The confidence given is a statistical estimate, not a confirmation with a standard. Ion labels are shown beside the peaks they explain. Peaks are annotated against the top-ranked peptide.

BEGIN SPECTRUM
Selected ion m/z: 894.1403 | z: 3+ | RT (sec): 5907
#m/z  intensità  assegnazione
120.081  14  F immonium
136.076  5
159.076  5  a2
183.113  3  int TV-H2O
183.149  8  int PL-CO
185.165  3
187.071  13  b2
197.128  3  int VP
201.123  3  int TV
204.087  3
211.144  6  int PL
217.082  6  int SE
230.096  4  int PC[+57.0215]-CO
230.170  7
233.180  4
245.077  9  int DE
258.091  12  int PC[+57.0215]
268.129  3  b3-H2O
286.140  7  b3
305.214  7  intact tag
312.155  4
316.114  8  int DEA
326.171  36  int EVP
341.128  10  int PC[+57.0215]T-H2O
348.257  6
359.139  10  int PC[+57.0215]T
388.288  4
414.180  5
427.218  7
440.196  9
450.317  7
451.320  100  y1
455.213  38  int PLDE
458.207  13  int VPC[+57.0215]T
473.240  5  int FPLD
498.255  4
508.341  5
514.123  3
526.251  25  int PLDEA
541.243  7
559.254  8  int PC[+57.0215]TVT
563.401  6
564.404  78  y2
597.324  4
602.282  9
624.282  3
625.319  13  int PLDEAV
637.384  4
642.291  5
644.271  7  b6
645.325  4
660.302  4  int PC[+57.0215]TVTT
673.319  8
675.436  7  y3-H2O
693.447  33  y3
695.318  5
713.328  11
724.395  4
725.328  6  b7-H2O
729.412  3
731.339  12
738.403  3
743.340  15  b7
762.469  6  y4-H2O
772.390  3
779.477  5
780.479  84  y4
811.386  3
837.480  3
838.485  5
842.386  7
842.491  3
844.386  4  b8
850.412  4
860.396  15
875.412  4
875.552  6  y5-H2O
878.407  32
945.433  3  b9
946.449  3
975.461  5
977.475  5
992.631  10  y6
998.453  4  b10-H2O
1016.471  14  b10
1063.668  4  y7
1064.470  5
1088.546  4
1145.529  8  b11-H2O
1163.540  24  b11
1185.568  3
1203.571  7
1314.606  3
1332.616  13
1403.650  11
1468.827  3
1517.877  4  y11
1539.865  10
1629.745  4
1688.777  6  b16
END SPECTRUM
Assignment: GEVPC[+57.0215]TVTTAFPLDEAVLSELK[+304.2071]
Confidence in the match: firm
Intensity explained: 68% | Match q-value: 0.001

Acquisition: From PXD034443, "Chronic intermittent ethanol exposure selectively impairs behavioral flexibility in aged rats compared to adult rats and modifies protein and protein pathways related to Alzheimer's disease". The biological source of the sample is Rattus norvegicus. Conditions of this sample: material: hippocampus; time: aged (70 weeks old at start); tmt mix: ethanol gavage and water gavage rats; fraction: 18. Digestion was done with trypsin. Instrument: Q Exactive HF.